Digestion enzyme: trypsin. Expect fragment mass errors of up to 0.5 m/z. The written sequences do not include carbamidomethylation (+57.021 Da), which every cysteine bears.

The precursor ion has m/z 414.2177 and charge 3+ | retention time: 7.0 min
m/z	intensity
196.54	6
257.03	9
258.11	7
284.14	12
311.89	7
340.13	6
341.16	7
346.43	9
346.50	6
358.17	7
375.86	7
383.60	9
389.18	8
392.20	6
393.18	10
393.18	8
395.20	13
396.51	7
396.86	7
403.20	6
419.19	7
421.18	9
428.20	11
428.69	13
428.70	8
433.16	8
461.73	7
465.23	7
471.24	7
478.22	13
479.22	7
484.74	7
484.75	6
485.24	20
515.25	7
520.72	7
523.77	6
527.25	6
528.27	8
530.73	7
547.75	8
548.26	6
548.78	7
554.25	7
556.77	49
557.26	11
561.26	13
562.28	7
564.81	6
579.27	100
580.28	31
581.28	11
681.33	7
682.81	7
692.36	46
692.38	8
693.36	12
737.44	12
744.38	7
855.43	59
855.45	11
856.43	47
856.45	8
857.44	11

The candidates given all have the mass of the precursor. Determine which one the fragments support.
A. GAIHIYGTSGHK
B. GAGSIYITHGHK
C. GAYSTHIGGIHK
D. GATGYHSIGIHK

The answer is B. Number of matched b and y ions: 6 for A, 14 for B, 5 for C and 7 for D.

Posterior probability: 0.99
Interpreted peaks: 284.14 (y2), 341.16 (y3), 395.20 (y11^3+), 428.69 (y7^2+), 478.22 (y4), 485.24 (y8^2+), 528.27 (y9^2+), 547.75 (b11^2+ or y10-18^2+), 556.77 (y10^2+), 561.26 (y5-18), 579.27 (y5), 580.28 (y5 isotope), 692.36 (y6), 855.43 (y7)